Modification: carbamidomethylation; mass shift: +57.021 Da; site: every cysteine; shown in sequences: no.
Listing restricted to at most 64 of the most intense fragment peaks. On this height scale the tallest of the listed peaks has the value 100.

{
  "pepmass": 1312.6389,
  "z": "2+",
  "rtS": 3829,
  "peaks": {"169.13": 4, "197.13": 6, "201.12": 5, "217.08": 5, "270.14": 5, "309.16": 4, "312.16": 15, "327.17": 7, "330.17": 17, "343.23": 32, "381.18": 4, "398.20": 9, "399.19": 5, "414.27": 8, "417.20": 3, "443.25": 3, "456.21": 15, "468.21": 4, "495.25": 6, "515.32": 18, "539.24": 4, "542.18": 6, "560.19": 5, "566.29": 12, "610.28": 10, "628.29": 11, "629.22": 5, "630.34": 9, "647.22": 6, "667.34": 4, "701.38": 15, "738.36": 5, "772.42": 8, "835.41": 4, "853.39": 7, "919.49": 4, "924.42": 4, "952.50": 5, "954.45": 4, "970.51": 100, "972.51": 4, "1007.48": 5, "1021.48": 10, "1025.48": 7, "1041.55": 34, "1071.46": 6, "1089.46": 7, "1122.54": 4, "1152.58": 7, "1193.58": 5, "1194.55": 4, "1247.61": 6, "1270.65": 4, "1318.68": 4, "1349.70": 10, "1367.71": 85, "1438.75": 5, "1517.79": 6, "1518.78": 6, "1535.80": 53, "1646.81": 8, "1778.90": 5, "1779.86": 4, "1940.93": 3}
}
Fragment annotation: y(3) +PVK at 343.23 | y(4) +A at 414.27 | y(5) +T at 515.32 | y(6) +D at 630.34 | y(7) +A at 701.38 | y(8) +A at 772.42 | y(10) +PT at 970.51 | y(11) +A at 1041.55 | y(13) +TQ at 1270.65 | y(14) +P at 1367.71 | y(15) +A at 1438.75 | y(16) +P at 1535.80 | y(19) +GGE at 1778.90 | b(2) +LS at 201.12 | b(3) +E at 330.17 | b(4) +L at 443.25 | b(12) at 1089.46 | y(10)-H2O at 952.50 | y(12)-NH3 at 1152.58 | y(14)-H2O at 1349.70 | y(16)-H2O at 1517.79 | y(16)-NH3 at 1518.78 | b(3)-H2O at 312.16 | b(12)-H2O at 1071.46 | internal PV-CO at 169.13 | internal PV at 197.13 | internal SE at 217.08 | internal APT at 270.14 | internal PTQ-H2O at 309.16 | internal PTQ at 327.17 | internal APTQ at 398.20 | internal SELS at 417.20 | internal PTAAD at 456.21 | internal PAPTQ at 495.25 | internal PAPTQA at 566.29
Proposed peptide: LSELSSGGDGGEPAPTQAPTAADTAPVK
ID confidence: 99%
PTMs: none; Chemical formula: C110H178N30O44; Calculated monoisotopic mass: 2623.2613 Da; Precursor mass error: +0.7 ppm; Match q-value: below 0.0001; Precursor neutral mass: 2623.263 Da

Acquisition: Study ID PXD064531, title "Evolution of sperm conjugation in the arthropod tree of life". Sample details: organism: Cuerna striata; material: spermatostyles (pooled from several males); extract: SDS-PAGE gel slice, in-gel tryptic digest; fraction: gel slice 2. The protease used was trypsin. Mass spectrometer: Orbitrap Fusion Lumos.